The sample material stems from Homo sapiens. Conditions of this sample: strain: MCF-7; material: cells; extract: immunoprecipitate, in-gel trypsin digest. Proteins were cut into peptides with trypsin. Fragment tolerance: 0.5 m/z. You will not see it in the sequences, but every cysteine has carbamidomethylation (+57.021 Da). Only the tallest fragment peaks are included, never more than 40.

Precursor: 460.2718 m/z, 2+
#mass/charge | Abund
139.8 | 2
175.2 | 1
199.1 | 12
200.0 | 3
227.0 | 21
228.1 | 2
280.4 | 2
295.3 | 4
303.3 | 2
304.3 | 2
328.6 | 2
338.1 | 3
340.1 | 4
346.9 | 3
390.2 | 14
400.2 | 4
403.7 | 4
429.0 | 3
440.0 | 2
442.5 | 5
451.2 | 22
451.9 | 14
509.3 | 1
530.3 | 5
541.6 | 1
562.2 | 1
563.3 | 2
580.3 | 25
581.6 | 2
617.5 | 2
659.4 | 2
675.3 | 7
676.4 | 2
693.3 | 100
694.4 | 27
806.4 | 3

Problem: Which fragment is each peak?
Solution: 390.2 y3, 580.3 y4, 693.3 y5, 806.4 y6, 403.7 y6²⁺, 227.0 b2, 340.1 b3, 530.3 b4, 562.2 y4-H2O, 675.3 y5-H2O, 199.1 a2, 451.2 parent-H2O²⁺, 694.4 y5 M+1

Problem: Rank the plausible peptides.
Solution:
* LLLW[Trp->Kynurenin]SQR - 0.90

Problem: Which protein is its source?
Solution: Plectin (PLEC, Q15149), residues 301 to 307.

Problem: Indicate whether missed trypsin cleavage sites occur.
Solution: No site was missed.

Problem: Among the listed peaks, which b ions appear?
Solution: b2, b3 and b4.